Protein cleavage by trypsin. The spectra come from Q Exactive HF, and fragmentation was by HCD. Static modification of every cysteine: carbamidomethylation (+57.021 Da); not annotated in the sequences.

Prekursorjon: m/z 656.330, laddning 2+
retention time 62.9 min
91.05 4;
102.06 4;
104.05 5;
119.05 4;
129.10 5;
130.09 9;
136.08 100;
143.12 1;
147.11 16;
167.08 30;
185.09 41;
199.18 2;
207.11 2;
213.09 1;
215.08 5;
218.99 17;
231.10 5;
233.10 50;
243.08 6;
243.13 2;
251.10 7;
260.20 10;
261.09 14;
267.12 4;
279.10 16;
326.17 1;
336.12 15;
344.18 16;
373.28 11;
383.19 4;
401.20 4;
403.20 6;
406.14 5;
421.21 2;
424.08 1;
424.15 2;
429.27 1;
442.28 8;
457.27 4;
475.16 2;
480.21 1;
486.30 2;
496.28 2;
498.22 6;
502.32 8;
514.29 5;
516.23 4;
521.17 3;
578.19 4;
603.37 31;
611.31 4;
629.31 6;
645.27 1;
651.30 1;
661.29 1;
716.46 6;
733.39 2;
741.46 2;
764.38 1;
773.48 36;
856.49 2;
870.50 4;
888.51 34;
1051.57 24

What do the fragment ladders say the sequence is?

The precursor sits at m/z 656.330 with charge 2+, so the neutral mass is 1310.645 Da.

y series, C-terminal residue first, counted from water plus a proton (19.018):
y1 147.11: +128.09 = K
y2 260.20: +113.09 = L/I
y3 373.28: +113.08 = L/I
y4 502.32: +129.04 = E
y5 603.37: +101.05 = T
y6 716.46: +113.09 = L/I
y7 773.48: +57.02 = G
y8 888.51: +115.03 = D
y9 1051.57: +163.06 = Y
Going from the last y ion to the whole peptide (MH+): 260.08 = a gap that fits E + M (order open)

The b series is read from the N-terminus and starts from a proton (1.007):
b2 261.09: +260.08 = a gap that fits E + M (order open)
b3 424.15: +163.06 = Y

Putting the steps together: {260.08}YDGLTELLK. This is not a full sequence. L stands for leucine or isoleucine, which have the same mass.

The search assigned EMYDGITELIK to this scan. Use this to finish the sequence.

The gap of 260.08 is EM, calculated 260.083.
Its calculated mass is 1310.643 Da, and the precursor gives 1310.645.

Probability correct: 99%
Peak identities: 102.06: a1 | 104.05: Imm-M | 129.10: y1-H2O | 130.09: y1-NH3 | 136.08: Imm-Y | 147.11: y1 | 213.09: internal-TE-H2O | 231.10: internal-TE | 233.10: a2 | 243.08: b2-H2O | 243.13: internal-EL | 251.10: internal-YD-CO | 260.20: y2 | 261.09: b2 | 279.10: internal-YD | 326.17: internal-ITE-H2O | 336.12: internal-YDG | 344.18: internal-ITE | 373.28: y3 | 401.20: internal-GITE | 406.14: b3-H2O | 424.15: b3 | 457.27: internal-ITEL | 502.32: y4 | 521.17: b4-H2O | 578.19: b5-H2O | 603.37: y5 | 716.46: y6 | 773.48: y7 | 870.50: y8-H2O | 888.51: y8 | 1051.57: y9